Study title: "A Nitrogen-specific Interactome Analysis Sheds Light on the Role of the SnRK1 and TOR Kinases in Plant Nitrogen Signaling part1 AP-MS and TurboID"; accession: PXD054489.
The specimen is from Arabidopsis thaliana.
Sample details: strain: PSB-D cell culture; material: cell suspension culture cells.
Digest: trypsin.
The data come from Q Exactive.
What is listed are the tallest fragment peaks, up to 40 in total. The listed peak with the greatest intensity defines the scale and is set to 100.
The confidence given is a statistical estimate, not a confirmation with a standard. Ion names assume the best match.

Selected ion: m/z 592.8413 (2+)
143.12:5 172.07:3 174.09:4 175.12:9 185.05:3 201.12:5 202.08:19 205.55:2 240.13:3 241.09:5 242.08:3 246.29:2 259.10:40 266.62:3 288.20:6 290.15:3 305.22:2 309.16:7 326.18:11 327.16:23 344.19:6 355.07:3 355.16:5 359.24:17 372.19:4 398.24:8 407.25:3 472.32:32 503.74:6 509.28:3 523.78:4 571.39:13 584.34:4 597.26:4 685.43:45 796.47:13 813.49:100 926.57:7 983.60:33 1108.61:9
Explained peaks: 175.12 y1 +R | 288.20 y2 +L | 359.24 y3 +A | 472.32 y4 +L | 571.39 y5 +V | 685.43 y6 +N | 813.49 y7 +Q | 407.25 y7++ | 926.57 y8 +I | 983.60 y9 +G | 202.08 b2 +SN | 259.10 b3 +G | 372.19 b4 +I | 796.47 y7-NH3 | 185.05 b2-NH3 | 241.09 b3-H2O | 242.08 b3-NH3 | 355.16 b4-NH3 | 597.26 b6-NH3 | 174.09 a2 | 344.19 a4 | 172.07 int. NG
Candidates, best first:
  SNGIQNVLALR	99%
Molecular formula: C50H89N17O16
Theoretical neutral mass: 1183.6673 Da
Error: +0.6 ppm
Share of listed intensity explained: 78%
Bond coverage: 9 of 10
Order not shown by the fragments: S1-N2